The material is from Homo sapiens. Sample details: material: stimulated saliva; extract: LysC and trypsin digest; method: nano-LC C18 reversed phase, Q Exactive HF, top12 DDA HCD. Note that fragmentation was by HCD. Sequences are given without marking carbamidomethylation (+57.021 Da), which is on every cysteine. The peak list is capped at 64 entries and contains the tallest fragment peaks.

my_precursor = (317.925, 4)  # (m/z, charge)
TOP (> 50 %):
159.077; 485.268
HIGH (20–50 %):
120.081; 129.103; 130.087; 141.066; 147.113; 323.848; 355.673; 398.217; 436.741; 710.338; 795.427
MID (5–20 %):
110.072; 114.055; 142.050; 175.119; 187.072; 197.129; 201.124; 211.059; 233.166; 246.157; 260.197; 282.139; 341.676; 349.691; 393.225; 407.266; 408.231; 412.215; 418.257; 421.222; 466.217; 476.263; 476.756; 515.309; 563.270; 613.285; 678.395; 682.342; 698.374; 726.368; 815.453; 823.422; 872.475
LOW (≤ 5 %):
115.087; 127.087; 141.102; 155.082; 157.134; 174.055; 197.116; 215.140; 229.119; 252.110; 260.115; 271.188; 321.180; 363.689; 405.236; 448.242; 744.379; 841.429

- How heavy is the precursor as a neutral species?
  Take the m/z, subtract 1.00728, multiply what remains by 4, and you get 1267.671 Da.

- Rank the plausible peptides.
  IDAPGHRDFIK
Probability: 99%

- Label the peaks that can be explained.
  {"110.072": "imm H", "120.081": "imm F", "129.103": "y1-H2O", "130.087": "y1-NH3", "147.113": "y1", "201.124": "a2", "229.119": "b2", "260.197": "y2", "323.848": "y8³⁺", "407.266": "y3", "408.231": "y6²⁺", "436.741": "y7²⁺", "448.242": "internal-PGHR", "466.217": "internal-GHRD", "476.263": "y8-H2O²⁺", "476.756": "y8-NH3²⁺", "485.268": "y8²⁺", "563.270": "internal-PGHRD", "678.395": "y5", "710.338": "internal-PGHRDF", "815.453": "y6", "872.475": "y7"}

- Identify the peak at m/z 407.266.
  m/z 407.266, ion y3, the last 3 residues (FIK), charge 1+.

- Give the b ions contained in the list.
  b2.